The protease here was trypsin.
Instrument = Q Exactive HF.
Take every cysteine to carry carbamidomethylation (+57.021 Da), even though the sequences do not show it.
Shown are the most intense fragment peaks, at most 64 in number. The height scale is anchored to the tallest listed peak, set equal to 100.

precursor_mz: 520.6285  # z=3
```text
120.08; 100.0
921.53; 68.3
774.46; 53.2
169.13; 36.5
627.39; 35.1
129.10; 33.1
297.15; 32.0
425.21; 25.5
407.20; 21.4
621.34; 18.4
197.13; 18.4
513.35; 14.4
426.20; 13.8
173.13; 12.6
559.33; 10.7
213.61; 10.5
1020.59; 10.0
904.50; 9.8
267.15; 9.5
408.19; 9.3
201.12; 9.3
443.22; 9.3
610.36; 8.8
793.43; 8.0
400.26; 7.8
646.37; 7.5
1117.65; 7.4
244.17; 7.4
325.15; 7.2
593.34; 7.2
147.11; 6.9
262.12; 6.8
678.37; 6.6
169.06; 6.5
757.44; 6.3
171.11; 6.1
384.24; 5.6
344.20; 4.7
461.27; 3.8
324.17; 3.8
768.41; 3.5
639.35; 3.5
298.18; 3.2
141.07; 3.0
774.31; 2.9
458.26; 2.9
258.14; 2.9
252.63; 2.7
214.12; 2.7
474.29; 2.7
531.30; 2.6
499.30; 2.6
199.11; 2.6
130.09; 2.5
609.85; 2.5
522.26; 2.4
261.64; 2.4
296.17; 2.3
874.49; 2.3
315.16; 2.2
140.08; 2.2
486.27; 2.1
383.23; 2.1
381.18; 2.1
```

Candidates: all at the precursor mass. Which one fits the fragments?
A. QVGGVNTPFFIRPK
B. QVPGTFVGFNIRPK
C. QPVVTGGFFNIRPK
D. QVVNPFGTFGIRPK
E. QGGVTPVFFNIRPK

E

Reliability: high
Peak labels: 147.11 -> y1 | 244.17 -> y2 | 400.26 -> y3 | 513.35 -> y4 | 627.39 -> y5 | 774.46 -> y6 | 921.53 -> y7 | 461.27 -> y7^2 | 1020.59 -> y8 | 1117.65 -> y9 | 559.33 -> y9^2 | 609.85 -> y10^2 | 443.22 -> b5 | 639.35 -> b7 | 129.10 -> y1-H2O | 130.09 -> y1-NH3 | 383.23 -> y3-NH3 | 610.36 -> y5-NH3 | 757.44 -> y6-NH3 | 904.50 -> y7-NH3 | 169.06 -> b2-NH3 | 324.17 -> b4-H2O | 325.15 -> b4-NH3 | 425.21 -> b5-H2O | 426.20 -> b5-NH3 | 522.26 -> b6-H2O | 621.34 -> b7-H2O | 768.41 -> b8-H2O | 169.13 -> int. PV-CO | 171.11 -> int. TP-CO | 173.13 -> int. VT-CO | 197.13 -> int. PV | 199.11 -> int. TP | 201.12 -> int. VT | 214.12 -> int. GGV | 258.14 -> int. GVT | 262.12 -> int. FN | 298.18 -> int. VTP | 315.16 -> int. GGVT | 384.24 -> int. NIR | 531.30 -> int. FNIR | 120.08 -> immonium F